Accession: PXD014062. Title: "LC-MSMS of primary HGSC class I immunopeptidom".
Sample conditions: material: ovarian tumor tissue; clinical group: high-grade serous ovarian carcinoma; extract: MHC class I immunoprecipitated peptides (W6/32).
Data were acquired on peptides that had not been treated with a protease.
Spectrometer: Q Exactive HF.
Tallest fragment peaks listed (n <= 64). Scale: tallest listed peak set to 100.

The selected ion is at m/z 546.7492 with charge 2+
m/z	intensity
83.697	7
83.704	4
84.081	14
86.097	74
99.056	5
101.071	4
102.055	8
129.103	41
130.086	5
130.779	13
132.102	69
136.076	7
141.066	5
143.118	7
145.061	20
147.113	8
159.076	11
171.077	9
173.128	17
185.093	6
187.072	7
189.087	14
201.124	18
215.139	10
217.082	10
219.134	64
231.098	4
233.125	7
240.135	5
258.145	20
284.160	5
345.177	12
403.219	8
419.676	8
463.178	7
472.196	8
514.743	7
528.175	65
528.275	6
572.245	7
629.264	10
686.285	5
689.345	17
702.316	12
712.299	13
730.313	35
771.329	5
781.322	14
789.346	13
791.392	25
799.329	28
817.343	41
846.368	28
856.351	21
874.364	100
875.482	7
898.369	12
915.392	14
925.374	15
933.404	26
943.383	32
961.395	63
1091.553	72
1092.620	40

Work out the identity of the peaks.
132.10 is y1 +L, 219.13 is y2 +S, 187.07 is b2 +GE, 572.25 is b6, 629.26 is b7 +G, 730.31 is b8 +T, 817.34 is b9 +S, 874.36 is b10 +G, 961.40 is b11 +S, 201.12 is y2-H2O, 258.15 is y3-H2O, 345.18 is y4-H2O, 712.30 is b8-H2O, 799.33 is b9-H2O, 856.35 is b10-H2O, 943.38 is b11-H2O, 472.20 is b11-H2O^2, 159.08 is a2, 702.32 is a8, 789.35 is a9, 846.37 is a10, 933.40 is a11, 145.06 is internal SG, 171.08 is internal TS-H2O, 189.09 is internal TS, 86.10 is imm. L/I, 102.06 is imm. E

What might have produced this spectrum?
{"GEDRGGGTSGSL": "secure, 99%"}

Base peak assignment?
Ion b10 is the peak at m/z 874.364: the first 10 residues (GEDRGGGTSG), charge 1+.